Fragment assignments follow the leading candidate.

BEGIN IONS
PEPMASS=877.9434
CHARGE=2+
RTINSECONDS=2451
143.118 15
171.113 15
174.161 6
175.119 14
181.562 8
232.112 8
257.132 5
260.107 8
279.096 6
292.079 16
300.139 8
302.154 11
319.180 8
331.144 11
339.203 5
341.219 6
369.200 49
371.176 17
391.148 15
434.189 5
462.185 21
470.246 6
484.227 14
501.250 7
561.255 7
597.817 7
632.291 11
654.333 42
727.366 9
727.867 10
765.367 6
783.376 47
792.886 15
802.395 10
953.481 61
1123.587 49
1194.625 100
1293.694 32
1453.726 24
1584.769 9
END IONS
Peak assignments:
m/z 175.119: y1
m/z 369.200: y3
m/z 484.227: y4
m/z 654.333: y6
m/z 783.376: y7
m/z 953.481: y8
m/z 1123.587: y9
m/z 1194.625: y10
m/z 597.817: y10^2+
m/z 1293.694: y11
m/z 1453.726: y12
m/z 727.366: y12^2+
m/z 1584.769: y13
m/z 792.886: y13^2+
m/z 171.113: b2
m/z 302.154: b3
m/z 462.185: b4
m/z 561.255: b5
m/z 632.291: b6
m/z 802.395: b7
m/z 765.367: y7-H2O
m/z 143.118: a2
m/z 434.189: a4
m/z 232.112: internal C[Carbamidomethyl]V-CO
m/z 260.107: internal C[Carbamidomethyl]V
m/z 292.079: internal MC[Carbamidomethyl]
m/z 331.144: internal C[Carbamidomethyl]VA
m/z 341.219: internal K[Acetyl]K[Acetyl]
m/z 391.148: internal VMC[Carbamidomethyl]
m/z 501.250: internal C[Carbamidomethyl]VAK[Acetyl]
m/z 727.867: y12^2+ 13C
Suggested sequence: AVMC[Carbamidomethyl]VAK[Acetyl]K[Acetyl]EGLDGHR (0.90)
Chemical formula: C73H123N23O23S2
Precursor mass error: +6.8 ppm
Intensity explained: 90%
Backbone bonds with an ion: 11 of 14
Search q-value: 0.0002
Source protein: Histidine biosynthesis trifunctional protein (HIS4, P00815)
Protein's organism: Saccharomyces cerevisiae
Order not fixed by the main ion series: A1-V2, G10-L11, G13-H14

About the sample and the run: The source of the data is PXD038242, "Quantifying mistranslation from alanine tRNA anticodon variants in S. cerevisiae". Sample source (organism): Saccharomyces cerevisiae. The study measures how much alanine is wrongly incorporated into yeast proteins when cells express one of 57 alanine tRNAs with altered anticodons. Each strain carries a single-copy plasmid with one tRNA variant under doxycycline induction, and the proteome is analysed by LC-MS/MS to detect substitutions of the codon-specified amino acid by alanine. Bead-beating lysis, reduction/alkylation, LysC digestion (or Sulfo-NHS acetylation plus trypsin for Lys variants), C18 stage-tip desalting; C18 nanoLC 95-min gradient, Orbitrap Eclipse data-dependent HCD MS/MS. Conditions of this sample: material: cells; medium: medium lacking leucine and uracil. Proteins were subjected to digestion with trypsin. The instrument in this experiment was Orbitrap Eclipse; ions were fragmented by HCD.